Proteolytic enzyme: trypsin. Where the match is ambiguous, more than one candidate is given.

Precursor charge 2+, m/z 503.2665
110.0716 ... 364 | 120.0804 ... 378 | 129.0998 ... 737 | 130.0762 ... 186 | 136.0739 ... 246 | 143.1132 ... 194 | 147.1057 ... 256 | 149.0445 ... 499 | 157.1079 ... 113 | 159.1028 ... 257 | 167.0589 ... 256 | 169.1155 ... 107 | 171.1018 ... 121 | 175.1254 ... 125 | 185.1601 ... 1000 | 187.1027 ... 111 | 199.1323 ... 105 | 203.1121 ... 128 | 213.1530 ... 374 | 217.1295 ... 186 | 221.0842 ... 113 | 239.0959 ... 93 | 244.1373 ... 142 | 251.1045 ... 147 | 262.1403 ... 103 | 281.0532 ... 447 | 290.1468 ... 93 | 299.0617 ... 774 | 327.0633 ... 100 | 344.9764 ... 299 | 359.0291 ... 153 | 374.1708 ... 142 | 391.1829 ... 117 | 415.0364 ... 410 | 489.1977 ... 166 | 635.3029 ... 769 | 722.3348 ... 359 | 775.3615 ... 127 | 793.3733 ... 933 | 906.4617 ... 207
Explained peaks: {"262.1403": "y2 +DK", "391.1829": "y3 +E", "635.3029": "y5 +PF", "722.3348": "y6 +S", "793.3733": "y7 +A", "906.4617": "y8 +L", "775.3615": "y7-H2O", "374.1708": "int PFE", "489.1977": "int PFED", "120.0804": "imm. F"}
Possible identities:
* VLASPFEDK	almost certain
Molecular formula: C46H72N10O15 | Monoisotopic mass: 1004.5179 Da | Bonds covered: 6 of 8 | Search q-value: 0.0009 | Observed mass: 1004.518 Da | Residues whose order the peaks leave open: P5-F6, D8-K9